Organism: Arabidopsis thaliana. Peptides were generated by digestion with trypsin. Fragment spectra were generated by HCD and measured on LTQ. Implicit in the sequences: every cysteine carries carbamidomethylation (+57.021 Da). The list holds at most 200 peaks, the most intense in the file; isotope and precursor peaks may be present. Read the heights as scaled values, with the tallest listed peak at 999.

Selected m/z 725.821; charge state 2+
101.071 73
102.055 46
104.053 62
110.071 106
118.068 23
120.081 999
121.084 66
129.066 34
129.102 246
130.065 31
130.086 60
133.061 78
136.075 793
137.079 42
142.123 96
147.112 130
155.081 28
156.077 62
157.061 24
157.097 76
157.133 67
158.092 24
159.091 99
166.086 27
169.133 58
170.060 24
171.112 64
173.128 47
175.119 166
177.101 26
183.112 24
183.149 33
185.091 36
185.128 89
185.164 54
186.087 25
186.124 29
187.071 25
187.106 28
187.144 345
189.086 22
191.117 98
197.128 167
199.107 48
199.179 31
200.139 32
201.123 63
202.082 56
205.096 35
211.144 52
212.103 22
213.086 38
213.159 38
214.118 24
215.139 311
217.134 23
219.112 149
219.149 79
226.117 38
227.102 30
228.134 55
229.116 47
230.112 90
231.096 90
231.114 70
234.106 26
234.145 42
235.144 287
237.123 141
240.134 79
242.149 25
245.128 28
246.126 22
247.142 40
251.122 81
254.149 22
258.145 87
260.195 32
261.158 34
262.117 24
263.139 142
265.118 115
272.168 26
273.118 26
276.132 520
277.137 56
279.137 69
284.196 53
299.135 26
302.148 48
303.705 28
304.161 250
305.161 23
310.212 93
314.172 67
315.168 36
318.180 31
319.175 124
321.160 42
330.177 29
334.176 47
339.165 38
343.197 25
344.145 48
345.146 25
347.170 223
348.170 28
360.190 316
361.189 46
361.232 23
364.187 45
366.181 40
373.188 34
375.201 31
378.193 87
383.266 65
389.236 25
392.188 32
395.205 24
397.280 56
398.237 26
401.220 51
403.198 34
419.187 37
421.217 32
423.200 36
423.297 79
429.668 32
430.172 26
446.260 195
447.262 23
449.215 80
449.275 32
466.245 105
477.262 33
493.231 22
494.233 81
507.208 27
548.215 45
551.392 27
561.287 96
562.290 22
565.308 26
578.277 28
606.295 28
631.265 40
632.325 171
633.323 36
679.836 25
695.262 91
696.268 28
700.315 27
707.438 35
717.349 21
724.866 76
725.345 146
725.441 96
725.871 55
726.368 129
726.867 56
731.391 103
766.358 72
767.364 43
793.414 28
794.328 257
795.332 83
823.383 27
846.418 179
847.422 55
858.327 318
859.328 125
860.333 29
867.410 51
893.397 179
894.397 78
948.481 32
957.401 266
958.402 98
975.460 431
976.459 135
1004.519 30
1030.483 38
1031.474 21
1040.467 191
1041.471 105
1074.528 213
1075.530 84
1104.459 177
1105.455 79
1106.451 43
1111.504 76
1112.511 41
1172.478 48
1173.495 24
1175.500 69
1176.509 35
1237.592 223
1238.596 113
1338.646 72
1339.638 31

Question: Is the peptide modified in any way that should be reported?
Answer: Yes (oxidation on M8).

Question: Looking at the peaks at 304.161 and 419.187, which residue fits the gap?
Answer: The gap comes to 115.026. The residue that fits is aspartate (D), residue mass 115.027.

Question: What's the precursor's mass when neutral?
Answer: The value is 1449.627 Da, the product of (m/z − 1.00728) and 2.

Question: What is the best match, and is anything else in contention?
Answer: AGFAFVYM[Oxidation]EDER (confidence 0.99)

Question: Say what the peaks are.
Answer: 101.071 (a_2); 102.055 (immonium E); 104.053 (immonium M); 120.081 (immonium F); 121.084 (immonium F 13C); 129.066 (b_2); 136.075 (immonium Y); 137.079 (immonium Y 13C); 158.092 (y_1-NH3); 175.119 (y_1); 276.132 (b_3); 277.137 (b_3 13C); 304.161 (y_2); 305.161 (y_2 13C); 318.180 (internal-AFV); 319.175 (a_4); 347.170 (b_4); 348.170 (b_4 13C); 366.181 (internal-FAF); 419.187 (y_3); 423.200 (internal-GFAF); 429.668 (y_6(2+)); 430.172 (y_6(2+) 13C); 466.245 (a_5); 494.233 (b_5); 631.265 (y_5-CH4SO); 695.262 (y_5); 696.268 (y_5 13C); 794.328 (y_6-CH4SO); 795.332 (y_6-CH4SO 13C); 858.327 (y_6); 859.328 (y_6 13C); 860.333 (y_6 13C2); 893.397 (y_7-CH4SO); 894.397 (y_7-CH4SO 13C); 957.401 (y_7); 958.402 (y_7 13C); 1040.467 (y_8-CH4SO); 1041.471 (y_8-CH4SO 13C); 1104.459 (y_8); 1105.455 (y_8 13C); 1106.451 (y_8 13C2); 1111.504 (y_9-CH4SO); 1112.511 (y_9-CH4SO 13C); 1175.500 (y_9); 1176.509 (y_9 13C)
Likely co-fragmented peptide: ITYVEDVADGLEK (2+, m/z 726.37): 147.112 (y_1); 215.139 (b_2); 389.236 (y_3); 446.260 (y_4); 561.287 (y_5); 632.325 (y_6); 731.391 (y_7); 846.418 (y_8); 975.460 (y_9); 1074.528 (y_10); 1237.592 (y_11); 1338.646 (y_12)